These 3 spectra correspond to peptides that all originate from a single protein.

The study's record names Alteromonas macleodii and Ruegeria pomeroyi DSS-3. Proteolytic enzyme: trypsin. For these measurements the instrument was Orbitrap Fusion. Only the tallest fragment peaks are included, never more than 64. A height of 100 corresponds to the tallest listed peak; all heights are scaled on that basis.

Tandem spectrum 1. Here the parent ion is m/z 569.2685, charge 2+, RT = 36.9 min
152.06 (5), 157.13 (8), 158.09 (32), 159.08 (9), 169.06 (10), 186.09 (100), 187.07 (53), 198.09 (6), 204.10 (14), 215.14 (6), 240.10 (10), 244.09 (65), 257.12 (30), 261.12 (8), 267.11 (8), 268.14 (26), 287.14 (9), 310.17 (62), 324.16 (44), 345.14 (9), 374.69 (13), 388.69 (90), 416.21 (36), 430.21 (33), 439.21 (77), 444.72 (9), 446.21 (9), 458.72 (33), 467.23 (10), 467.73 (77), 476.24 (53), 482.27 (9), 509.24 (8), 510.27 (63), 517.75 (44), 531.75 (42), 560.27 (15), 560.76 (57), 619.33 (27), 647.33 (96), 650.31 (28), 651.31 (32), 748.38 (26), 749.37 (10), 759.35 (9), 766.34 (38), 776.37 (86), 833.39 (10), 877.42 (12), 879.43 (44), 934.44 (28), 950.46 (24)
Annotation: 204.10 -> y2 +QG | 261.12 -> y3 +G | 268.14 -> b2 +[-17.0265]-QR | 510.27 -> b4 +LE | 647.33 -> b5 +H | 324.16 -> b5^2+ | 776.37 -> b6 +E | 388.69 -> b6^2+ | 877.42 -> b7 +T | 439.21 -> b7^2+ | 934.44 -> b8 +G | 467.73 -> b8^2+ | 531.75 -> b9^2+ +Q | 186.09 -> y2-H2O | 187.07 -> y2-NH3 | 244.09 -> y3-NH3 | 345.14 -> y4-NH3 | 759.35 -> b6-NH3 | 430.21 -> b7-H2O^2+ | 458.72 -> b8-H2O^2+ | 482.27 -> a4 | 619.33 -> a5 | 748.38 -> a6 | 560.27 -> prec-H2O^2+ | 560.76 -> prec-NH3^2+ | 159.08 -> int. TG | 267.11 -> int. EH | 287.14 -> int. TGQ
Putative IDs:
  [-17.0265]-QRLEHETGQG, probability 99%

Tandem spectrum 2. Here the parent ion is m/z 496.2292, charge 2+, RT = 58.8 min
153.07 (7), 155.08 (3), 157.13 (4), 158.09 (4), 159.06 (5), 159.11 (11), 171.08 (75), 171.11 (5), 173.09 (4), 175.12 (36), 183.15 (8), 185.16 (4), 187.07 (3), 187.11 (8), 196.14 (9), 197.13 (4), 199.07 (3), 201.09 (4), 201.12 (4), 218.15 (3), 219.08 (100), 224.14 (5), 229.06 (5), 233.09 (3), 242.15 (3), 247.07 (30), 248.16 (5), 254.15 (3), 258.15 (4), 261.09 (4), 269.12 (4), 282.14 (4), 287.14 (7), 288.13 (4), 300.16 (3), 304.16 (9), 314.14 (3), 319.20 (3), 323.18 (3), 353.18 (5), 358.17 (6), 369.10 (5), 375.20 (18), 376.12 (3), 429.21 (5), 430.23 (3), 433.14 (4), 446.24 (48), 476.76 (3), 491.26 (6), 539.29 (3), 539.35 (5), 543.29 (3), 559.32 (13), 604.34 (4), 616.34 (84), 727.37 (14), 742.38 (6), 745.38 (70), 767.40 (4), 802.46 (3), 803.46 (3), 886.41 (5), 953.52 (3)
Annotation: 175.12 -> y1 +R | 304.16 -> y2 +E | 375.20 -> y3 +A | 446.24 -> y4 +A | 559.32 -> y5 +L | 616.34 -> y6 +G | 745.38 -> y7 +E | 247.07 -> b2 +DM | 376.12 -> b3 +E | 433.14 -> b4 +G | 158.09 -> y1-NH3 | 287.14 -> y2-NH3 | 358.17 -> y3-NH3 | 429.21 -> y4-NH3 | 727.37 -> y7-H2O | 229.06 -> b2-H2O | 219.08 -> a2 | 171.11 -> int. GL | 173.09 -> int. AE-CO | 187.07 -> int. EG | 201.09 -> int. AE | 233.09 -> int. ME-CO | 242.15 -> int. GLA | 261.09 -> int. ME | 282.14 -> int. EGL-H2O | 300.16 -> int. EGL
Putative IDs:
  DMEGLAAER, probability 99%
Probable co-eluting peptide: KGHHEAELKPLAQSHATK, charge 4, m/z 496.27; its peaks: 248.16 -> y2 | 319.20 -> y3 | 323.18 -> b3 | 543.29 -> y5 | 742.38 -> y7

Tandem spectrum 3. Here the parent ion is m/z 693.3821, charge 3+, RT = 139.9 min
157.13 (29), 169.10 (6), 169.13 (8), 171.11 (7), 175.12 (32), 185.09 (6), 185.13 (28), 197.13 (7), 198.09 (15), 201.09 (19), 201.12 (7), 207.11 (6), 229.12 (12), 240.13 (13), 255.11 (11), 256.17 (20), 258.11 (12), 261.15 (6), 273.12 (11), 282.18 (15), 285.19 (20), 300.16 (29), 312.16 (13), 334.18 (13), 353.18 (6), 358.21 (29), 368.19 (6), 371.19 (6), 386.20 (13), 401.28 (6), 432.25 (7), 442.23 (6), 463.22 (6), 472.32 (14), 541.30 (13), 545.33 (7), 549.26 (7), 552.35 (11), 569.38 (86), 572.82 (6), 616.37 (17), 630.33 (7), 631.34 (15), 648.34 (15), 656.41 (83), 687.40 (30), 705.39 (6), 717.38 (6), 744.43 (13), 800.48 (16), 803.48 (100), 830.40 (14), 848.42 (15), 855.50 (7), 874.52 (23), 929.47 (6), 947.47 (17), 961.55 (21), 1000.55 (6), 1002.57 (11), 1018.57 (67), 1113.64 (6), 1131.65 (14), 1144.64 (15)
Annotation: 175.12 -> y1 +R | 401.28 -> y3 +LI | 472.32 -> y4 +A | 569.38 -> y5 +P | 285.19 -> y5^2+ | 656.41 -> y6 +S | 803.48 -> y7 +F | 874.52 -> y8 +A | 961.55 -> y9 +S | 1018.57 -> y10 +G | 1131.65 -> y11 +L | 273.12 -> b4 | 386.20 -> b5 +I | 549.26 -> b6 +Y | 648.34 -> b7 +V | 848.42 -> b9 +AE | 947.47 -> b10 +V | 552.35 -> y5-NH3 | 1000.55 -> y10-H2O | 1113.64 -> y11-H2O | 198.09 -> b3-H2O | 255.11 -> b4-H2O | 368.19 -> b5-H2O | 630.33 -> b7-H2O | 830.40 -> b9-H2O | 929.47 -> b10-H2O | 358.21 -> a5 | 157.13 -> int. AL-CO | 169.10 -> int. PA | 171.11 -> int. GI | 185.09 -> int. SP | 185.13 -> int. AL | 201.09 -> int. AE | 201.12 -> int. EV-CO | 229.12 -> int. EV | 282.18 -> int. PAL | 300.16 -> int. VAE | 334.18 -> int. GIY | 463.22 -> int. YVAE
Putative IDs:
  AGSGIYVAEVLGSAFSPALIR, probability 99%

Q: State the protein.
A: Pyruvate dehydrogenase complex repressor (pdhR, Q5LNH4, Ruegeria pomeroyi).

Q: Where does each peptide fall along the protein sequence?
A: AGSGIYVAEVLGSAFSPALIR (68-88), DMEGLAAER (106-114), QRLEHETGQG (247-256).

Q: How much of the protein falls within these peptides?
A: 40/256 residues (16%).